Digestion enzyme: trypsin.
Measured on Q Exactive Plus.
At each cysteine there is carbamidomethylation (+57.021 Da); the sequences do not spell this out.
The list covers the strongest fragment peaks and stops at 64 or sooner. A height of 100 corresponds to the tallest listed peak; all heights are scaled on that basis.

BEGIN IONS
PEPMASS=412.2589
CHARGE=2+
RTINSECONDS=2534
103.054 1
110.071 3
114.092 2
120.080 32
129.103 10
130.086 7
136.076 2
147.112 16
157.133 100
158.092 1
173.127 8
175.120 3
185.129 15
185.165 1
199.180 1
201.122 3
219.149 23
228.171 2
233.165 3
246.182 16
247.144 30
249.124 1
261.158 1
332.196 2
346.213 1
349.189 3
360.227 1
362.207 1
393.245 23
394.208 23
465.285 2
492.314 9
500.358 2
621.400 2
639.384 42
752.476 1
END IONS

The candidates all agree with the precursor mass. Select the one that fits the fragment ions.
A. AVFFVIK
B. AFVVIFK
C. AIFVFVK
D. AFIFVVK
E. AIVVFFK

AIFVFVK, candidate C. Matching b and y ions: 2 for A, 2 for B, 8 for C, 5 for D and 4 for E.

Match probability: 99%
Fragment matches: Imm-F 120.080, y1-H2O 129.103, y1-NH3 130.086, y1 147.112, a2 157.133, b2 185.129, int FV-CO 219.149, y2-H2O 228.171, int IF-CO 233.165, y2 246.182, int FV 247.144, int IF 261.158, b3 332.196, int VFV 346.213, int IFV 360.227, y3 393.245, int FVF 394.208, y4 492.314, y5 639.384, y6 752.476